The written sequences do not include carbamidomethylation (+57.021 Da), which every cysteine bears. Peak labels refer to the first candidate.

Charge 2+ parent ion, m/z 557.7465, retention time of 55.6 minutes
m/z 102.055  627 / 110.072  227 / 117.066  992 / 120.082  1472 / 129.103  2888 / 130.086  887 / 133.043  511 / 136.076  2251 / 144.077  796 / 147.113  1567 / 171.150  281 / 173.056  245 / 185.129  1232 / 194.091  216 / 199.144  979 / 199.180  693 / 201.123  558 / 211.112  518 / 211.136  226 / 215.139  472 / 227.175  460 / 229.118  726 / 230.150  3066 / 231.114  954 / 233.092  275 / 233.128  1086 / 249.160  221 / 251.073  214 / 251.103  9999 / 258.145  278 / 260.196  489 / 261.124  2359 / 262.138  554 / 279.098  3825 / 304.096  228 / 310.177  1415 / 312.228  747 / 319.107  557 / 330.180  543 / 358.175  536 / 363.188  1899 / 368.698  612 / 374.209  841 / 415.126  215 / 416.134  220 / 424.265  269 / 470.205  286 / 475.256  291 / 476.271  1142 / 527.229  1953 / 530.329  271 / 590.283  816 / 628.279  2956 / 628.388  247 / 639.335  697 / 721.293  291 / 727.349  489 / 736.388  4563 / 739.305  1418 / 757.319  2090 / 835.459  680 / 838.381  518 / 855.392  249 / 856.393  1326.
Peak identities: 147.11 -> y1 +K | 310.18 -> y2 +Y | 470.21 -> y3 +C | 527.23 -> y4 +G | 628.28 -> y5 +T | 757.32 -> y6 +E | 856.39 -> y7 +V | 358.18 -> b3 +[Gln->pyro-Glu]-QFV | 129.10 -> y1-H2O | 130.09 -> y1-NH3 | 739.31 -> y6-H2O | 838.38 -> y7-H2O | 231.11 -> a2 | 330.18 -> a3 | 319.11 -> int. TGC | 102.06 -> imm(E) | 120.08 -> imm(F) | 133.04 -> imm(C(cam)) | 136.08 -> imm(Y)
Proposed peptide: [Gln->pyro-Glu]-QFVETGCYK
ID confidence: 99%
Elemental formula: C50H71N11O16S | Calculated monoisotopic mass: 1113.4801 Da | Source protein: Beta-ketoacyl-[acyl-carrier-protein] synthase III (fabH, Q18B40) | Position in protein: 126-134 | Organism: Clostridioides difficile | Neutral mass: 1113.478 Da | Stretches of unproven order: Q1-F2

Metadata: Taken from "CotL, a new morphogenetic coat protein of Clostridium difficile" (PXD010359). Biological source: Clostridioides difficile 630. Recorded for this sample: strain: 630; material: spores; extract: total spore proteins, urea 8 M. Digestion enzyme: trypsin. MS instrument: Q Exactive HF | fragmentation: HCD.